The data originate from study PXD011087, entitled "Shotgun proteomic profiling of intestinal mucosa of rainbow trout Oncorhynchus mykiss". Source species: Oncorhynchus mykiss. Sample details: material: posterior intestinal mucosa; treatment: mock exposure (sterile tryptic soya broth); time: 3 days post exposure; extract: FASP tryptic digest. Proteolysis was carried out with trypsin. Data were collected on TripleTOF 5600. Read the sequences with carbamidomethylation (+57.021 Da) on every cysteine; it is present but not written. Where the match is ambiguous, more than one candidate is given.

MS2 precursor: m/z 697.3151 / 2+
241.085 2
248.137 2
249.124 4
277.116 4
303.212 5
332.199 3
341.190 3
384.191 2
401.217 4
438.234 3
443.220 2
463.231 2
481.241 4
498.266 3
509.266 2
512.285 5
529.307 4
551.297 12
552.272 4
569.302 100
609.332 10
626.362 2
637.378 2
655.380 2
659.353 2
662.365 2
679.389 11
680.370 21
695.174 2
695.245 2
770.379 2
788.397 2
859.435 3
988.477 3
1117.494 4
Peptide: FEEEAEQAQGQK - good
Monoisotopic mass: 1392.6157 Da | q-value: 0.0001 | Measured neutral mass: 1392.616 Da
Annotation:
* 249.124 = a(2)+
* 332.199 = y(3)+
* 659.353 = y(6)+
* 770.379 = y(7)-H2O+
* 788.397 = y(7)+
* 859.435 = y(8)+
* 988.477 = y(9)+